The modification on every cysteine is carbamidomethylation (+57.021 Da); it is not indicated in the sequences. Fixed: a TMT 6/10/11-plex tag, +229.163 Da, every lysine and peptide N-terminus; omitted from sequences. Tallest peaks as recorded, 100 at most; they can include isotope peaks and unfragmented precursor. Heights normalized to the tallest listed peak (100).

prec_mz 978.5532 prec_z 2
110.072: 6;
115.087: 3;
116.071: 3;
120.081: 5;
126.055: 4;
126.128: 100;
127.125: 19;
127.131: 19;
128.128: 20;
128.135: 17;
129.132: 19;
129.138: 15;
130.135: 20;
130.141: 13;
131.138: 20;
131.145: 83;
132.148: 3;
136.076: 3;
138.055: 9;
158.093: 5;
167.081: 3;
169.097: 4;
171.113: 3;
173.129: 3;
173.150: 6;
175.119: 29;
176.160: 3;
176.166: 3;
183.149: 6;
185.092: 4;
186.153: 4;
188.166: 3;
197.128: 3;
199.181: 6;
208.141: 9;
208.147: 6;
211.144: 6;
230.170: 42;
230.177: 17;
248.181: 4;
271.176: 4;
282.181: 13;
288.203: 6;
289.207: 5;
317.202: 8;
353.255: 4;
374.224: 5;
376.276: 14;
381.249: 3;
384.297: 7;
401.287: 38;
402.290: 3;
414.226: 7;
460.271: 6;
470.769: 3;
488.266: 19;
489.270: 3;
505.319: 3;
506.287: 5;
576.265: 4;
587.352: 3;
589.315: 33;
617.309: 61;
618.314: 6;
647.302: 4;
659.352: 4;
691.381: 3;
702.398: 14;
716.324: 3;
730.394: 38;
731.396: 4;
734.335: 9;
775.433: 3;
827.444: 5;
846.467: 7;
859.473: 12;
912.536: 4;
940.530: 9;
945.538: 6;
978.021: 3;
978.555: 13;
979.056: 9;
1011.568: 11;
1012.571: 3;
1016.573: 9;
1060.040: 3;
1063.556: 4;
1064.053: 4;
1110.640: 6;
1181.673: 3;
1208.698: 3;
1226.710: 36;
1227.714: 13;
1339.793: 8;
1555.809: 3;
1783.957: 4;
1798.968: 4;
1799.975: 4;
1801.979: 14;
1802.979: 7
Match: SGNELPLAVASTADLIR
How sure: 0.99
Other contenders: nothing close
Modified residues: only the fixed ones
Intensity explained: 78%
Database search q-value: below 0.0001
Protein: Ribosomal biogenesis protein LAS1L (LAS1L, Q9Y4W2)
Position in protein: 80-96
Taxon: Homo sapiens
Measured neutral mass: 1955.092 Da
Residues whose order the peaks leave open: S11-T12, A13-D14
Peak annotations:
  126.128 reporter
  127.125 reporter
  127.131 reporter
  128.128 reporter
  128.135 reporter
  129.132 reporter
  129.138 reporter
  130.135 reporter
  130.141 reporter
  131.138 reporter
  131.145 reporter
  132.148 reporter iso1
  158.093 y1-17
  171.113 internal-AV
  175.119 y1
  183.149 internal-LP-28
  211.144 internal-LP
  230.170 intact tag
  271.176 y2-17
  282.181 internal-PLA
  288.203 y2
  317.202 b1
  374.224 b2
  381.249 internal-PLAV
  401.287 y3
  402.290 y3 iso1
  460.271 a3
  488.266 b3
  489.270 b3 iso1
  587.352 y5
  589.315 a4
  617.309 b4
  618.314 b4 iso1
  702.398 a5
  730.394 b5
  731.396 b5 iso1
  775.433 y7
  827.444 b6
  846.467 y8
  912.536 a7
  940.530 b7
  945.538 y9
  978.555 parent^2
  979.056 parent^2 iso1
  1011.568 b8
  1012.571 b8 iso1
  1016.573 y10
  1110.640 b9
  1181.673 b10
  1208.698 y12-18
  1226.710 y12
  1227.714 y12 iso1
  1339.793 y13
  1555.809 b14

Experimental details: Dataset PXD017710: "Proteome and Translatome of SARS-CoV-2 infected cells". The sample originates from Homo sapiens. Sample conditions: run type: fraction series; material: cells; fraction: 4. Peptides were produced with trypsin as the protease. Fragment spectra were generated by HCD and measured on Q Exactive HF.